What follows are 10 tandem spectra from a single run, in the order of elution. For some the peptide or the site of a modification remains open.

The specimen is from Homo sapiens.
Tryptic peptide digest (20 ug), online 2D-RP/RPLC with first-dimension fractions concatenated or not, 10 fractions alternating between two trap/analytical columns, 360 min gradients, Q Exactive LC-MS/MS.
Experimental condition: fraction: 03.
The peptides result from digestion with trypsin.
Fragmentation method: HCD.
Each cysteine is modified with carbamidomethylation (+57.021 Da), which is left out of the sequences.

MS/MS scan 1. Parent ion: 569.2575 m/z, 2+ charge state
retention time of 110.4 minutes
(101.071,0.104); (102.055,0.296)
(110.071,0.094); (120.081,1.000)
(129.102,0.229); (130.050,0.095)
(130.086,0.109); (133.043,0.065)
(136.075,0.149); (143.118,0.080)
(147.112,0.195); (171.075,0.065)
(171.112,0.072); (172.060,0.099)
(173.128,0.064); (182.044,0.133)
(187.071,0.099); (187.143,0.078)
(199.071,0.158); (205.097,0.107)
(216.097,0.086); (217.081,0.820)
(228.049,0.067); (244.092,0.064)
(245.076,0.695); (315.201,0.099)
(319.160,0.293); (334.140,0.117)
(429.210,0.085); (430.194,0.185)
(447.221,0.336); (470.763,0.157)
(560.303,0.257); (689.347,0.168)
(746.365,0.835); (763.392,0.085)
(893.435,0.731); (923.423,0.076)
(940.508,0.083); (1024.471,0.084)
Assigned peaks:
147.112	y1
319.160	y3
447.221	y4
560.303	y5
689.347	y6
746.365	y7
893.435	y8
245.076	b2
129.102	y1-H2O
130.086	y1-NH3
429.210	y4-H2O
430.194	y4-NH3
228.049	b2-NH3
217.081	a2
187.071	int. GE
205.097	int. FG
334.140	int. EFG
101.071	immonium Q
102.055	immonium E
120.081	immonium F
Candidate peptides: {"N(+0.98)EFGEIQGDK": "99%"}
Theoretical neutral mass: 1136.4986 Da
Source protein: Protein-glutamine gamma-glutamyltransferase 2 (TGM2, P21980)
Protein's organism: Homo sapiens

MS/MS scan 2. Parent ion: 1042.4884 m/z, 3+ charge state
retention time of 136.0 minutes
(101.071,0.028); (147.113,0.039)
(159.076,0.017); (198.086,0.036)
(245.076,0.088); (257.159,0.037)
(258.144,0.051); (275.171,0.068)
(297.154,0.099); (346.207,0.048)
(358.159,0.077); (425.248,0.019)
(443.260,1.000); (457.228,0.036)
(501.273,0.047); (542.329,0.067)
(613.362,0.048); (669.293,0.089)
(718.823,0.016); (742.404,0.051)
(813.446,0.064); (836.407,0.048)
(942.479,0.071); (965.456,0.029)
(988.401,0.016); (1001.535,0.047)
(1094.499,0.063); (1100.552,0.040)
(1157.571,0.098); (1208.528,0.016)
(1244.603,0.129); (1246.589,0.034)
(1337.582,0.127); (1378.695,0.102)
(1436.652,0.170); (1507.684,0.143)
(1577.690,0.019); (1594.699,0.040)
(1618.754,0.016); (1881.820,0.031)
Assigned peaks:
147.113	y1
275.171	y2
346.207	y3
443.260	y4
542.329	y5
613.362	y6
742.404	y7
813.446	y8
942.479	y9
1100.552	y11
1157.571	y12
1244.603	y13
1618.754	y17
245.076	b2
358.159	b3
457.228	b4
836.407	b7
965.456	b8
1094.499	b9
1208.528	b10
1337.582	b11
669.293	b11++
1436.652	b12
718.823	b12++
1507.684	b13
1594.699	b14
1881.820	b17
257.159	y2-H2O
258.144	y2-NH3
425.248	y4-H2O
1577.690	b14-NH3
159.076	int. AS
297.154	int. PAQ
101.071	immonium Q
Candidate peptides: {"DEIVEIHEENEVASGTQ(+0.98)SGGTEAEAVPAQK": "60%", "DEIVEIHEENEVASGTQSGGTEAEAVPAQK via the M+1 peak": "35%"}
Source protein: A-kinase anchor protein 12 (AKAP12, Q02952)
Protein's organism: Homo sapiens

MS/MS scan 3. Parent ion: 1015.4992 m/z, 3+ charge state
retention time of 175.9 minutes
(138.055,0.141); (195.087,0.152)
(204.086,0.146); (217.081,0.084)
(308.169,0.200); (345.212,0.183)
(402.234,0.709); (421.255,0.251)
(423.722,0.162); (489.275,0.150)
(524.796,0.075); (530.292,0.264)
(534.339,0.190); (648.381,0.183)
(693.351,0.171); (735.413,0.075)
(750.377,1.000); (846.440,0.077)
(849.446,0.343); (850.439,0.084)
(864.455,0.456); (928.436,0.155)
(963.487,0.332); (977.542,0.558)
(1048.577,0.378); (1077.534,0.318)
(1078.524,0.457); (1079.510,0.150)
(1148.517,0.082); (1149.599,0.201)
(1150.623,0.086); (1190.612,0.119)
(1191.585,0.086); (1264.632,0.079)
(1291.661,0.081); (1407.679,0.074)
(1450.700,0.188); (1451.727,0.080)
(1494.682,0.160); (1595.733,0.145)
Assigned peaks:
345.212	y3
402.234	y4
530.292	y5
693.351	y6
750.377	y7
849.446	y8
963.487	y9
1077.534	y10
1190.612	y11
1291.661	y12
195.087	b2
308.169	b3
421.255	b4
534.339	b5
648.381	b6
735.413	b7
864.455	b8
977.542	b9
489.275	b9++
1048.577	b10
524.796	b10++
1450.700	b14
846.440	b8-H2O
423.722	b8-H2O++
217.081	int. SE
Candidate peptides: {"HGIILNSEIATN(+0.98)GETSDTLNNVGYQGPTK": "98%"}
Theoretical neutral mass: 3043.4734 Da
Source protein: Leucine-rich repeat flightless-interacting protein 1 (LRRFIP1, Q32MZ4)
Protein's organism: Homo sapiens

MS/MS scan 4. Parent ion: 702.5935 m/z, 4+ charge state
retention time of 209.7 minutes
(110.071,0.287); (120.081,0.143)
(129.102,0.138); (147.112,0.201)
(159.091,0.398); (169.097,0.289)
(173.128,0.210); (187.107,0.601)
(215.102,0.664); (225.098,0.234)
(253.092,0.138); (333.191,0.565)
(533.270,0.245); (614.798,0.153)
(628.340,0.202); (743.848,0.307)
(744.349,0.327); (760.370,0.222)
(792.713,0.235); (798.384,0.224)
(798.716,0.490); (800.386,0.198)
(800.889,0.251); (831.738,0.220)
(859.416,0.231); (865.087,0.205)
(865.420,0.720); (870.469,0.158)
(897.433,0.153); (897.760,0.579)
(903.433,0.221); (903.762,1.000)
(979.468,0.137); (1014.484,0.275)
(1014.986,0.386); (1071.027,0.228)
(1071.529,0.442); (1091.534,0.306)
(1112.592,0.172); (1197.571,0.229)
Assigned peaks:
147.112	y1
333.191	y2
533.270	y4
1091.534	y10
614.798	y11++
743.848	y14++
800.386	y15++
1014.484	y19++
1071.027	y20++
798.384	y22+++
865.087	y24+++
903.433	y25+++
215.102	b2
129.102	y1-H2O
628.340	y5-H2O
187.107	a2
225.098	int. HS
253.092	int. N(+0.98)H
110.071	immonium H
159.091	immonium W
744.349	y14++ M+1
798.716	y22+++ M+1
800.889	y15++ M+1
1014.986	y19++ M+1
1071.529	y20++ M+1
Candidate peptides: {"VDTVN(+0.98)HLADELINSGHSDAATIAEWK": "75%", "VDTVNHLADELIN(+0.98)SGHSDAATIAEWK": "5%", "something else": "20%"}
The doubt is over which residue is modified.
Source protein: Spectrin beta chain, non-erythrocytic 1 (SPTBN1, Q01082)
Protein's organism: Homo sapiens

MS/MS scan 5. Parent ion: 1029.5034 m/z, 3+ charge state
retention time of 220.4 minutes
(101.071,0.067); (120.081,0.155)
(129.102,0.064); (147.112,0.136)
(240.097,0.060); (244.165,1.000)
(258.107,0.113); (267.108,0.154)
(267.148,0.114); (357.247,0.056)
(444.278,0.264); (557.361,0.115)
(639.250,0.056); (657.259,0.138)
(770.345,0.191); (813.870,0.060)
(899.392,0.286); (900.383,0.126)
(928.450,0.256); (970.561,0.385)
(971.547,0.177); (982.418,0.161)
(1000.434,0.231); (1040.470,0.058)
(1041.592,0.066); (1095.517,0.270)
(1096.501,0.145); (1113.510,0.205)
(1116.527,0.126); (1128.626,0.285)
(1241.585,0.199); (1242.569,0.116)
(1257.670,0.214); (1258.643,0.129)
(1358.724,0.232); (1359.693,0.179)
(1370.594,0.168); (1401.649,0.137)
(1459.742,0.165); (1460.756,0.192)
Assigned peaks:
147.112	y1
244.165	y2
357.247	y3
444.278	y4
557.361	y5
970.561	y9
1041.592	y10
1128.626	y11
1257.670	y12
1358.724	y13
1459.742	y14
267.108	b2
657.259	b5
770.345	b6
899.392	b7
1000.434	b8
1113.510	b9
1241.585	b10
813.870	b13++
129.102	y1-H2O
639.250	b5-H2O
982.418	b8-H2O
1095.517	b9-H2O
1096.501	b9-NH3
240.097	int. QE-H2O
258.107	int. QE
101.071	immonium Q
120.081	immonium F
1460.756	y14 M+1
Candidate peptides: {"EHENFLETIQEQQTTESAGQDLISIPK via the M+1 peak": "90%"}
Theoretical neutral mass: 3084.4888 Da
Source protein: DNA excision repair protein ERCC-5 (ERCC5, P28715)
Protein's organism: Homo sapiens

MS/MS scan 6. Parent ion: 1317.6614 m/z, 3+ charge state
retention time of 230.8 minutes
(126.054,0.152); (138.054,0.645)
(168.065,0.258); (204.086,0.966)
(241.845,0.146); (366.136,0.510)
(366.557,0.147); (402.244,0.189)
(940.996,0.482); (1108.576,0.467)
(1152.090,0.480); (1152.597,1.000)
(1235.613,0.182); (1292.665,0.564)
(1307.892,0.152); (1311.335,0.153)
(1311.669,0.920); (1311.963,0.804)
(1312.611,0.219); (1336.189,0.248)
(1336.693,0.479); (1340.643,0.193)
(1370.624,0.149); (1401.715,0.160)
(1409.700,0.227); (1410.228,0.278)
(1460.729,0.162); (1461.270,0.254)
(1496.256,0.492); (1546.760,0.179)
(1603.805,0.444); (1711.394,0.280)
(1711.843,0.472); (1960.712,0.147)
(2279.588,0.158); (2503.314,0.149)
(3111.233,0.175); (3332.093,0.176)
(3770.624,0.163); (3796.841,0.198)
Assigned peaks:
402.244	y3
940.996	y17++
1108.576	y20++
1152.090	y21++
1292.665	y24++
1336.189	y25++
1311.669	y11-NH3
1152.597	y21++ M+1
1336.693	y25++ M+1
Candidate peptides: {"EVDWSQNTATFSPAISPTHPGEGLVLRPLCTADLNR via the M+1 peak": "30%", "EVDWSQN(+0.98)TATFSPAISPTHPGEGLVLRPLCTADLNR": "30%", "something else": "40%"}
The extra dalton could be deamidation or an isotope peak.

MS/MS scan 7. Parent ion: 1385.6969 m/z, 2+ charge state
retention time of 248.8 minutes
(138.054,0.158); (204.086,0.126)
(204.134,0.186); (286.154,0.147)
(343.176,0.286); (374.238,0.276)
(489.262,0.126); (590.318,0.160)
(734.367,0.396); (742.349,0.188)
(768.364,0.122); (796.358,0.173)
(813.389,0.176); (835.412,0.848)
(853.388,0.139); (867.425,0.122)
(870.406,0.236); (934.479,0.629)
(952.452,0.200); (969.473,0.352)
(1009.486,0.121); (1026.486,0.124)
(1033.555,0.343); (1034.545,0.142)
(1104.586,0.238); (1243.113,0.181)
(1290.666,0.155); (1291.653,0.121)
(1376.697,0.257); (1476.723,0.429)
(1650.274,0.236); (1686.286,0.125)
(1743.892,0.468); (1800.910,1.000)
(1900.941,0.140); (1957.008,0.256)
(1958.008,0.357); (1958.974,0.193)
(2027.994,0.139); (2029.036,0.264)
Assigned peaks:
204.134	y2
374.238	y4
489.262	y5
590.318	y6
734.367	y8
835.412	y9
934.479	y10
1033.555	y11
1104.586	y12
1290.666	y13
1476.723	y15
1743.892	y18
1800.910	y19
1957.008	y21
286.154	b2
343.176	b3
742.349	b7
813.389	b8
870.406	b9
969.473	b10
1026.486	b11
796.358	b8-NH3
853.388	b9-NH3
952.452	b10-NH3
1958.008	y21 M+1
Candidate peptides: {"VWGVGNEAGVGPGLGEWAVVTGSTDGIGK via the M+1 peak": "90%"}
Theoretical neutral mass: 2768.3770 Da
Source protein: Very-long-chain 3-oxoacyl-CoA reductase (HSD17B12, Q53GQ0)
Protein's organism: Homo sapiens

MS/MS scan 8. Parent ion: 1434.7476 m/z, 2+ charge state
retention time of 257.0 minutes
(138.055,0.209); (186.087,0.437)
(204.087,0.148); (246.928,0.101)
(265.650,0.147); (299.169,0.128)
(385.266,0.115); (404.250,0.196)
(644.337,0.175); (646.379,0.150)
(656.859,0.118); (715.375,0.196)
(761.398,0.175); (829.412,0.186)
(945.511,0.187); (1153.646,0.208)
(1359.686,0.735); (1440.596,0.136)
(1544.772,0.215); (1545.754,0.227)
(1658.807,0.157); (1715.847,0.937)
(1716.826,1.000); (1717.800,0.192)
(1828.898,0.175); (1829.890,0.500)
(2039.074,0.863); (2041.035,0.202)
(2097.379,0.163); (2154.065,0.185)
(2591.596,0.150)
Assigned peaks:
404.250	y4
646.379	y6
761.398	y7
945.511	y9
1359.686	y13
1544.772	y16
1658.807	y17
1715.847	y18
1828.898	y19
2039.074	y21
186.087	b2
299.169	b3
644.337	b6
715.375	b7
829.412	b8
1829.890	y19 M+1
Candidate peptides: {"GQILTMANPIIGNGGAPDTTALDELGLSK via the M+1 peak": "90%"}
Theoretical neutral mass: 2866.4746 Da
Source protein: Carbamoyl-phosphate synthase [ammonia], mitochondrial (CPS1, P31327)
Protein's organism: Homo sapiens

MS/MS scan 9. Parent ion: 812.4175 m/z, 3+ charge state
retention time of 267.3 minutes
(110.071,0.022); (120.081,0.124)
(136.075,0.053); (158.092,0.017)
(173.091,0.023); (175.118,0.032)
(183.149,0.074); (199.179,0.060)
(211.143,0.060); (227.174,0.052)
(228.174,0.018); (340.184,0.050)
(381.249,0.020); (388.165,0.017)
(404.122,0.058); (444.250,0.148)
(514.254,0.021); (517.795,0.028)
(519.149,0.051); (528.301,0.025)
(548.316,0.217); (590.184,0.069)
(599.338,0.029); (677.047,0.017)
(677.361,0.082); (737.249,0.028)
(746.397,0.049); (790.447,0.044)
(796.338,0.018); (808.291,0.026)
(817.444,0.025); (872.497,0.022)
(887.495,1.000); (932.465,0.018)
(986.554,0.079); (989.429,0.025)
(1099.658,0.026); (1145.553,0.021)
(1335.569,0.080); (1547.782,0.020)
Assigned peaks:
175.118	y1
548.316	y4
677.361	y5
790.447	y6
887.495	y7
444.250	y7++
986.554	y8
1099.658	y9
227.174	b2
528.301	b5
599.338	b6
746.397	b7
817.444	b8
932.465	b9
1335.569	b12
158.092	y1-NH3
381.249	b4-H2O
199.179	a2
173.091	int. TA
183.149	int. PL-CO
211.143	int. PL
340.184	int. PLE
404.122	int. DCQ
519.149	int. DCQD
120.081	immonium F
136.075	immonium Y
Candidate peptides: {"LLTAEAFADCQDLVPLEPYLR via the M+1 peak": "90%"}
Theoretical neutral mass: 2433.2250 Da
Source protein: Mucin-2 (MUC2, Q02817)
Protein's organism: Homo sapiens

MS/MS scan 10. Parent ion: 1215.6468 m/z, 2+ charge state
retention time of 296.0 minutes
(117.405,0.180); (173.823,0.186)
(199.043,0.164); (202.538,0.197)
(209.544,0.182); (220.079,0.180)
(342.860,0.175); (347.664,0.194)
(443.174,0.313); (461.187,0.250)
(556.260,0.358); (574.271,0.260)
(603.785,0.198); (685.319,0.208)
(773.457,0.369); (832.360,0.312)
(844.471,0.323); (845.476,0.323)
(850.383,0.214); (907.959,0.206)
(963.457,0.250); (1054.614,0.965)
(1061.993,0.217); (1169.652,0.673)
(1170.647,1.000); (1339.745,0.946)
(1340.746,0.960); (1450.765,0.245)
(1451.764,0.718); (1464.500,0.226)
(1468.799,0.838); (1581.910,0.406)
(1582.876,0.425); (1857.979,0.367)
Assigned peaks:
773.457	y7
1054.614	y10
1169.652	y11
1339.745	y13
461.187	b4
574.271	b5
850.383	b7
963.457	b8
1450.765	y14-NH3
443.174	b4-H2O
556.260	b5-H2O
832.360	b7-H2O
1340.746	y13 M+1
Candidate peptides: {"TEETLFEIQGIDPIASAIQNLK": "90%"}
Theoretical neutral mass: 2429.2690 Da
Source protein: TRAF family member-associated NF-kappa-B activator (TANK, Q92844)
Protein's organism: Homo sapiens